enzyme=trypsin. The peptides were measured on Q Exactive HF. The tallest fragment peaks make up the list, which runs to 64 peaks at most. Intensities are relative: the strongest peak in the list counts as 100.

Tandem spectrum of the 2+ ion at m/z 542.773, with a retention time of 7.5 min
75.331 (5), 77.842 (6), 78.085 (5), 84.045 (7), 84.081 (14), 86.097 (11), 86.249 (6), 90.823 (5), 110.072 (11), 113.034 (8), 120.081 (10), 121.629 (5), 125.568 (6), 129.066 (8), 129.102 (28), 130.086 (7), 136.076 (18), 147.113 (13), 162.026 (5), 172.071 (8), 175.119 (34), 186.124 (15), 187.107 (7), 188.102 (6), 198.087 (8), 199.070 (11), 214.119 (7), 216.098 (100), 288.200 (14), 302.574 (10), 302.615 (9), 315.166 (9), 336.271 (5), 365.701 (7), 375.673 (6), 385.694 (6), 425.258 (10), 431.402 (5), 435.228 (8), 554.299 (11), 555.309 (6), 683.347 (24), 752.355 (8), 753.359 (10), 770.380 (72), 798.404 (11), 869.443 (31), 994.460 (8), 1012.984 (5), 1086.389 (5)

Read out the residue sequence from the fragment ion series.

The precursor sits at m/z 542.773 with charge 2+, so the neutral mass is 1083.531 Da.

y ladder (C-terminus first), start = water + proton (19.018):
y1 175.119: +156.101 = R
y2 288.200: +113.081 = L/I
y3 425.258: +137.058 = H
y4 554.299: +129.041 = E
y5 683.347: +129.048 = E
y6 770.380: +87.033 = S
y7 869.443: +99.063 = V
Interval from the last y ion to the full peptide (MH+): 215.10 = tentatively N + T, or Q + S, order unknown

b series | from N-terminus | start H+ (1.007):
b2 216.098: +215.091 = tentatively N + T, or Q + S, order unknown
b3 315.166: +99.068 = V

These singly charged ions give only part of the sequence: [215.091]VSEEHLR. I and L are not distinguished.

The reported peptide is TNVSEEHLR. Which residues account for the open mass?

The gap of 215.091 is TN, calculated 215.091.
Whole peptide: calculated 1083.531 Da, measured 1083.531.

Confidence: 0.99
Identified fragments:
- imm. E-H2O, 84.045
- imm. L/I, 86.097
- imm. H, 110.072
- y(1), 175.119
- internal NV-CO, 186.124
- internal VS, 187.107
- a(2), 188.102
- b(2)-H2O, 198.087
- b(2)-NH3, 199.070
- internal NV, 214.119
- b(2), 216.098
- y(2), 288.200
- b(3), 315.166
- y(6)^2, 385.694
- y(3), 425.258
- y(7)^2, 435.228
- y(4), 554.299
- y(5), 683.347
- y(6)-H2O, 752.355
- y(6)-NH3, 753.359
- y(6), 770.380
- y(7), 869.443